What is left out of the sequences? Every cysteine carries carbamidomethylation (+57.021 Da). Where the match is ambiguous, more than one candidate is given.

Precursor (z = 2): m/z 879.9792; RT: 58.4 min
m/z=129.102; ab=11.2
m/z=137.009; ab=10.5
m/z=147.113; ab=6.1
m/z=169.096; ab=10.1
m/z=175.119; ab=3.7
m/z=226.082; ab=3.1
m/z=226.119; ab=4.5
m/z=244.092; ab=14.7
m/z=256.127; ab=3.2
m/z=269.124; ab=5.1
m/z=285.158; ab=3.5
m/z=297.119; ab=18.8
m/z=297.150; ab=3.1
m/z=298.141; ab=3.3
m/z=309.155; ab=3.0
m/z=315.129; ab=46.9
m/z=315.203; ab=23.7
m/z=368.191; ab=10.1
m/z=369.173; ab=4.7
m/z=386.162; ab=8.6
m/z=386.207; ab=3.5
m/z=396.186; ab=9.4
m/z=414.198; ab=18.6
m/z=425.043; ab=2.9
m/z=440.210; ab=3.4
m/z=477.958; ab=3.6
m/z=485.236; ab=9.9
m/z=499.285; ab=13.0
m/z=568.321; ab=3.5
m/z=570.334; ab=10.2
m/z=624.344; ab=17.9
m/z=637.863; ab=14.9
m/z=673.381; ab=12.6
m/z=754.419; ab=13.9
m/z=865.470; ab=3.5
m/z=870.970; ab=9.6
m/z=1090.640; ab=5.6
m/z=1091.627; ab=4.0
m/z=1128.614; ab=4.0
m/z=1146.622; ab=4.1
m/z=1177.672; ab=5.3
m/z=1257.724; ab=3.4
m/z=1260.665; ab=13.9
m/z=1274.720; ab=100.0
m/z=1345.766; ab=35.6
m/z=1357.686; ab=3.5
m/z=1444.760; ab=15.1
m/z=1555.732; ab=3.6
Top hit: ENAVAPSPVRAPAPSPAK
Match probability: 99%
Elemental formula: C77H127N23O24; Monoisotopic mass: 1757.9424 Da; Error: +0.8 ppm; Matched intensity: 74%; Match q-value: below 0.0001; Precursor neutral mass: 1757.944 Da
Annotated peaks:
m/z=129.102; ab=11.2; ann=y1-H2O
m/z=137.009; ab=10.5; ann=unknown
m/z=147.113; ab=6.1; ann=y1
m/z=169.096; ab=10.1; ann=internal AP
m/z=175.119; ab=3.7; ann=unknown
m/z=226.082; ab=3.1; ann=b2-H2O
m/z=226.119; ab=4.5; ann=unknown
m/z=244.092; ab=14.7; ann=b2
m/z=256.127; ab=3.2; ann=internal APS
m/z=269.124; ab=5.1; ann=unknown
m/z=285.158; ab=3.5; ann=internal NAV
m/z=297.119; ab=18.8; ann=b3-H2O
m/z=297.150; ab=3.1; ann=unknown
m/z=298.141; ab=3.3; ann=unknown
m/z=309.155; ab=3.0; ann=unknown
m/z=315.129; ab=46.9; ann=b3
m/z=315.203; ab=23.7; ann=y3
m/z=368.191; ab=10.1; ann=unknown
m/z=369.173; ab=4.7; ann=unknown
m/z=386.162; ab=8.6; ann=unknown
m/z=386.207; ab=3.5; ann=unknown
m/z=396.186; ab=9.4; ann=b4-H2O
m/z=414.198; ab=18.6; ann=b4
m/z=425.043; ab=2.9; ann=unknown
m/z=440.210; ab=3.4; ann=unknown
m/z=477.958; ab=3.6; ann=unknown
m/z=485.236; ab=9.9; ann=b5
m/z=499.285; ab=13.0; ann=y5
m/z=568.321; ab=3.5; ann=unknown
m/z=570.334; ab=10.2; ann=unknown
m/z=624.344; ab=17.9; ann=unknown
m/z=637.863; ab=14.9; ann=y13++
m/z=673.381; ab=12.6; ann=y14++
m/z=754.419; ab=13.9; ann=unknown
m/z=865.470; ab=3.5; ann=unknown
m/z=870.970; ab=9.6; ann=precursor-H2O++
m/z=1090.640; ab=5.6; ann=y11
m/z=1091.627; ab=4.0; ann=unknown
m/z=1128.614; ab=4.0; ann=unknown
m/z=1146.622; ab=4.1; ann=unknown
m/z=1177.672; ab=5.3; ann=y12
m/z=1257.724; ab=3.4; ann=unknown
m/z=1260.665; ab=13.9; ann=b13
m/z=1274.720; ab=100.0; ann=y13
m/z=1345.766; ab=35.6; ann=y14
m/z=1357.686; ab=3.5; ann=unknown
m/z=1444.760; ab=15.1; ann=b15
m/z=1555.732; ab=3.6; ann=unknown

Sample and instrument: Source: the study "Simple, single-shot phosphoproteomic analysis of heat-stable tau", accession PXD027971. Species in the dataset: Macaca mulatta and Rattus norvegicus. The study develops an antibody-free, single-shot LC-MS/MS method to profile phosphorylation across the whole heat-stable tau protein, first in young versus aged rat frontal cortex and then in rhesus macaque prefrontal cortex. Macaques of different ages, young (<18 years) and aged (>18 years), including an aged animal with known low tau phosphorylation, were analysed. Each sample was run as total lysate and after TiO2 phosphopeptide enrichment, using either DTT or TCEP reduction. The sample: material: dorsolateral prefrontal cortex; time: 25.3 years of age; age group: aged; extract: heat-stable fraction, total lysate (unenriched). Enzymatic digestion was performed using trypsin. These spectra were measured on Q Exactive.